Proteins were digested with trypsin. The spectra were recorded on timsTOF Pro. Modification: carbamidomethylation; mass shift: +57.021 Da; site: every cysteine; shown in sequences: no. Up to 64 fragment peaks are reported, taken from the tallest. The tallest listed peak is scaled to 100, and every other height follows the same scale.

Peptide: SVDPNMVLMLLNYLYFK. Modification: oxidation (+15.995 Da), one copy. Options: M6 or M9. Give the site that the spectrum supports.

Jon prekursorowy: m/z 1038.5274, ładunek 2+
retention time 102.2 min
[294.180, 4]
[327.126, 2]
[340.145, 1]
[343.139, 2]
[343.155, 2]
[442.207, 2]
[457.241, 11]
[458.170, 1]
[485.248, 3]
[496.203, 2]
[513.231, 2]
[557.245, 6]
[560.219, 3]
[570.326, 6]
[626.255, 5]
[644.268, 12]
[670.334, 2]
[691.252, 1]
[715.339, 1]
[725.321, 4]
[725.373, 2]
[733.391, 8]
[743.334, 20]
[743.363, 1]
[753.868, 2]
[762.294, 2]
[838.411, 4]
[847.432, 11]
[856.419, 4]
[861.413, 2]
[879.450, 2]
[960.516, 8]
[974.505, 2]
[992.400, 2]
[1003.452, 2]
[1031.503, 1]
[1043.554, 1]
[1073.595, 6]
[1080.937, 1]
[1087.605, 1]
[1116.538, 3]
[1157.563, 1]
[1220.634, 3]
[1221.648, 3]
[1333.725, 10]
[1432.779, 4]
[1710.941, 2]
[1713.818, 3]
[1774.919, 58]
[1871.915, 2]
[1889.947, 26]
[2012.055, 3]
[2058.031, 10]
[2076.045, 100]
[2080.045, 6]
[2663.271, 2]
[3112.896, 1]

The modification is on M9: SVDPNMVLM[+15.9949]LLNYLYFK. The fragment evidence, b6 at 644.268, b7 at 743.334 and y10 at 1333.725, agrees with M9 but not with M6.

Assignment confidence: 99%
Fragment matches: [(2076.05, "p"), (1774.92, "y14"), (1889.95, "y15"), (743.33, "b7"), (644.27, "b6"), (847.43, "y6"), (457.24, "y3"), (1333.73, "y10"), (960.52, "y7"), (733.39, "y5"), (570.33, "y4"), (1073.60, "y8"), (626.26, "b6-H2O"), (294.18, "y2"), (725.32, "b7-H2O"), (1432.78, "y11"), (838.41, "b8-H2O"), (856.42, "b8"), (1116.54, "b10"), (1220.63, "y9"), (327.13, "int. DPN"), (1003.45, "b9"), (343.14, "int. PNM"), (879.45, "y14-NH3(2+)"), (442.21, "int. PNMV"), (513.23, "b5"), (496.20, "b5-NH3"), (458.17, "int. DPNM"), (715.34, "a7")]